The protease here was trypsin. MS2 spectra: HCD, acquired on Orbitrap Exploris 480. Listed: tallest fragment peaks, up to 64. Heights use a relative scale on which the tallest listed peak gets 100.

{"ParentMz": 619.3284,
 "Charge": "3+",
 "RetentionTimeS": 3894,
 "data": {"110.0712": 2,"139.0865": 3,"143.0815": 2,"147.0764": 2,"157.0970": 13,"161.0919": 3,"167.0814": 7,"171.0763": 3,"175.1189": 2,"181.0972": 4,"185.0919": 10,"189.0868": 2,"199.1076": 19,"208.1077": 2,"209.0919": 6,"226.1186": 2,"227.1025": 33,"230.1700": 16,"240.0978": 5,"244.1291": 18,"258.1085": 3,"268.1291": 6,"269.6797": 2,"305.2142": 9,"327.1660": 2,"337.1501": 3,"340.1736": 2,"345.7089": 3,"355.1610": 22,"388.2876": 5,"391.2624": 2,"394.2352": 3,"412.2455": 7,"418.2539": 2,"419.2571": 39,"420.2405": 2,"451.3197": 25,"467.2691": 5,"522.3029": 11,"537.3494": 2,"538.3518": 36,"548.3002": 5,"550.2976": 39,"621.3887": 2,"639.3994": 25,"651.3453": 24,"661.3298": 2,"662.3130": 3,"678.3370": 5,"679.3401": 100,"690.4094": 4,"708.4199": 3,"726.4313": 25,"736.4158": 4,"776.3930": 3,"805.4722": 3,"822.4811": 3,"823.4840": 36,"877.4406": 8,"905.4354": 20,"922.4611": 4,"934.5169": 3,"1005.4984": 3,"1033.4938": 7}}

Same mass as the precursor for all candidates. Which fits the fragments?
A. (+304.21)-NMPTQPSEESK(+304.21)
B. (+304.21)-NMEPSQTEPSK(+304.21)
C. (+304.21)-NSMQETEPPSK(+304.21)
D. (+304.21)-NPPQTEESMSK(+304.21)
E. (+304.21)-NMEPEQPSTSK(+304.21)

Chosen: E ((+304.21)-NMEPEQPSTSK(+304.21)).

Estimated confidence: very strong
Matched peaks: int PS-CO (157.10) | int ST-CO (161.09) | int PS-H2O (167.08) | int ST-H2O (171.08) | int PS (185.09) | int ST (189.09) | int EP-CO (199.11) | int EP-H2O (209.09) | int QP (226.12) | int EP (227.10) | int EQ-H2O (240.10) | int EQ (258.11) | y2 2+ (269.68) | intact tag (305.21) | int PEQ-H2O (337.15) | int PEQ (355.16) | a1 (391.26) | y5 2+ (412.25) | b1 (419.26) | y1 (451.32) | y6-H2O 2+ (467.27) | a2 (522.30) | y2 (538.35) | b2 (550.30) | y3-H2O (621.39) | y3 (639.40) | a3 (651.35) | b3-H2O (661.33) | b3-NH3 (662.31) | b3 (679.34) | y4-H2O (708.42) | y4 (726.43) | b4 (776.39) | y5-H2O (805.47) | y5 (823.48) | a5 (877.44) | b5 (905.44) | y6-NH3 (934.52) | a6 (1005.50) | b6 (1033.49)